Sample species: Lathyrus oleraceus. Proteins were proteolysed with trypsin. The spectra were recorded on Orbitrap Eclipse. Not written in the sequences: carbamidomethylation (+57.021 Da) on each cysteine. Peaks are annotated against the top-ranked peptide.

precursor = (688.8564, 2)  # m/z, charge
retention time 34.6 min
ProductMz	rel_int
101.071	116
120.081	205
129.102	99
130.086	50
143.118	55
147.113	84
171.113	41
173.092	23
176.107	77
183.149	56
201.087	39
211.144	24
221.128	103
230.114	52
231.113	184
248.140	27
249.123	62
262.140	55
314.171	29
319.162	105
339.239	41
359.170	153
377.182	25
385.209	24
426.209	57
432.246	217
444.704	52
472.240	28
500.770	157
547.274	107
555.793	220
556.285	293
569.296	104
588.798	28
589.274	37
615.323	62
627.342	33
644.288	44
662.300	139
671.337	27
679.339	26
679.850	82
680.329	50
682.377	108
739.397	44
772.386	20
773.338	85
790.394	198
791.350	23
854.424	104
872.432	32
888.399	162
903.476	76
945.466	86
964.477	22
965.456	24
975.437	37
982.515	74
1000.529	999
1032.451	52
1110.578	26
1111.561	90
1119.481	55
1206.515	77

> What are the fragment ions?
147.11	y1 +K
262.14	y2 +D
319.16	y3 +G
432.25	y4 +I
547.27	y5 +D
662.30	y6 +D
790.39	y7 +K
903.48	y8 +I
1000.53	y9 +P
500.77	y9(2+)
615.32	y11(2+) +TQ
249.12	b2 +FT
377.18	b3 +Q
945.47	b8
129.10	y1-H2O
130.09	y1-NH3
644.29	y6-H2O
772.39	y7-H2O
982.52	y9-H2O
1110.58	y10-H2O
1111.56	y10-NH3
555.79	y10-H2O(2+)
556.29	y10-NH3(2+)
231.11	b2-H2O
359.17	b3-H2O
221.13	a2
679.85	precursor-H2O(2+)
143.12	int IG-CO
171.11	int IG
183.15	int PI-CO
211.14	int PI
230.11	int TQ
339.24	int PIK
472.24	int IKDD
569.30	int PIKDD
682.38	int PIKDDI
101.07	immonium Q
120.08	immonium F

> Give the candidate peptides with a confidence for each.
FTQPIKDDIGDK - 0.99

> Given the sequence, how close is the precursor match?
Taking 688.8564 as the calculated m/z, the error equals -0.1 ppm.

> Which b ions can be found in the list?
b2, b3 and b8.

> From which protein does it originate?
Uncharacterized protein (KIW84_065278, A0A9D5A9F7, Pisum sativum), residues 252 to 263.

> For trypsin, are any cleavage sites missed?
The peptide has 1, after K6.